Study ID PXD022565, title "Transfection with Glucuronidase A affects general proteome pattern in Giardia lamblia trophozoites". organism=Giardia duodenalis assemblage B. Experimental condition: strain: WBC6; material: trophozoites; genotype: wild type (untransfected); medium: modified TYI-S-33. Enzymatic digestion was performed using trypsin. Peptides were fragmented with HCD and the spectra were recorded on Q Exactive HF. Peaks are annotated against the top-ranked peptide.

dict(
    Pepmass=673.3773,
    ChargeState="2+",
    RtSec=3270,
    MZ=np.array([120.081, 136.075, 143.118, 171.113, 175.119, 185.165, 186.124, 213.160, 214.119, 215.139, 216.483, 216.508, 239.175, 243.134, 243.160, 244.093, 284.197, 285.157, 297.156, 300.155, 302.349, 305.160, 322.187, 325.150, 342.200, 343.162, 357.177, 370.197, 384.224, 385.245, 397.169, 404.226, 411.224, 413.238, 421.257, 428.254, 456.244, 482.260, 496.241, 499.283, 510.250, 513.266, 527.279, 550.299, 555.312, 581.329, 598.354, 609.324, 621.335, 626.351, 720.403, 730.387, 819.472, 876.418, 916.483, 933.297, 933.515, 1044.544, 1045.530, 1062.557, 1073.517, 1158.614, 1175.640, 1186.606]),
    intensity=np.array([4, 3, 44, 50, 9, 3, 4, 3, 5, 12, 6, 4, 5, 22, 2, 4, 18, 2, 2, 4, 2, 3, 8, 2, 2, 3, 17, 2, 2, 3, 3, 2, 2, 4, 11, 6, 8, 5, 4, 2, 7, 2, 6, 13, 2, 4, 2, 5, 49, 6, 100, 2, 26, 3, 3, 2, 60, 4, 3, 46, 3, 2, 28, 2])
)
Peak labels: 175.119 y1; 322.187 y2; 421.257 y3; 550.299 y4; 621.335 y5; 720.403 y6; 819.472 y7; 933.515 y8; 1062.557 y9; 1175.640 y10; 171.113 b2; 284.197 b3; 413.238 b4; 527.279 b5; 626.351 b6; 305.160 y2-17; 404.226 y3-17; 916.483 y8-17; 1044.544 y9-18; 1045.530 y9-17; 1158.614 y10-17; 609.324 b6-17; 143.118 a2; 385.245 a4; 598.354 a6; 185.165 internal-VL-28; 186.124 internal-NV-28; 213.160 internal-VL; 214.119 internal-NV; 215.139 internal-LE-28; 243.134 internal-LE; 244.093 internal-EN; 300.155 internal-VAE; 325.150 internal-ENV-18; 342.200 internal-VLE; 343.162 internal-ENV; 357.177 internal-LEN; 384.224 internal-NVVA; 456.244 internal-VLEN; 120.081 imm. F
Candidate: AVLENVVAEVFR
Probability correct: 99%
Lower-ranked matches: none close
Chemical formula: C61H100N16O18
Precursor mass error: -0.1 ppm
Matched intensity: 88%
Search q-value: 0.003
From protein: Histone H2A (QR46_1957, A0A132NVC9)
Protein positions: 51-62
Specificity: one end was not made by the enzyme